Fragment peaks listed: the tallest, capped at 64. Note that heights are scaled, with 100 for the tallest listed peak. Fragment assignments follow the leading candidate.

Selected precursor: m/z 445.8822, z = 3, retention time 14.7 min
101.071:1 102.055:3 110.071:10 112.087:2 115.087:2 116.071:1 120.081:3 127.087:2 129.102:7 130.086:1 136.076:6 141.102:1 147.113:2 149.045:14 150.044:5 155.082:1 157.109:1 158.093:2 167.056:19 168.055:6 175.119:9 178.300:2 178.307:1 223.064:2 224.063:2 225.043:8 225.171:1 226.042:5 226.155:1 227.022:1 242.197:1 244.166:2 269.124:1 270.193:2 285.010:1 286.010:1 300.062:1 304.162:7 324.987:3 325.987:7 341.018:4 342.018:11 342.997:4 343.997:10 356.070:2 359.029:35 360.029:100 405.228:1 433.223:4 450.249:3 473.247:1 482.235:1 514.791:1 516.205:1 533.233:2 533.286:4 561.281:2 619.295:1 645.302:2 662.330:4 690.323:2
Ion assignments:
175.119: y1
304.162: y2
533.233: y4
270.193: b2
433.223: b3
561.281: b4
690.323: b5
157.109: y1-H2O
158.093: y1-NH3
516.205: y4-NH3
127.087: b2-NH3++
242.197: a2
405.228: a3
533.286: a4
662.330: a5
101.071: Imm-Q
102.055: Imm-E
112.087: Imm-R-NH3
Sequence: RLM(diox)QELNDER
Posterior probability: 40%
Other contenders: another sequence or form (prob. 60%)

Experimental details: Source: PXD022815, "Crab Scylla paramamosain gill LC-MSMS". The sample material stems from Scylla paramamosain. Digestion enzyme: trypsin. Fragmentation was carried out by HCD, with Orbitrap Fusion Lumos as the instrument.